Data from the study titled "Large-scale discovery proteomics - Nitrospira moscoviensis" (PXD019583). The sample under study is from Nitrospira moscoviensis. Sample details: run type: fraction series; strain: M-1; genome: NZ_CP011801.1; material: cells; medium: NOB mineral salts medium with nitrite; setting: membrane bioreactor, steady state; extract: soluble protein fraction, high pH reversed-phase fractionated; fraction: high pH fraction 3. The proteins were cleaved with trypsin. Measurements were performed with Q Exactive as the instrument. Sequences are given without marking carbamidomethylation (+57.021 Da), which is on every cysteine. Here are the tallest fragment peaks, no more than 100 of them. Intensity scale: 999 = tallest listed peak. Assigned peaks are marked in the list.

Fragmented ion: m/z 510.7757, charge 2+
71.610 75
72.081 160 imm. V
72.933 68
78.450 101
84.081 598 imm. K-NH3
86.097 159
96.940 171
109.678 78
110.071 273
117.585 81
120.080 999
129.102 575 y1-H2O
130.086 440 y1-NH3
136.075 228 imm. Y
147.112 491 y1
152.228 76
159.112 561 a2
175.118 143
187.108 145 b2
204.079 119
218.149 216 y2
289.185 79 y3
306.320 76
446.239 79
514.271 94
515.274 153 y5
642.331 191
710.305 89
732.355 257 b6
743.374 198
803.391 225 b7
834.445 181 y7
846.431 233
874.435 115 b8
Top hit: SVYRPEAAK (secure)
Modified residues: none
Calculated monoisotopic mass: 1019.5400 Da
Precursor error: -3.1 ppm
Explained intensity: 57%
Cleavages seen: 5 of 8
Species: Nitrospira moscoviensis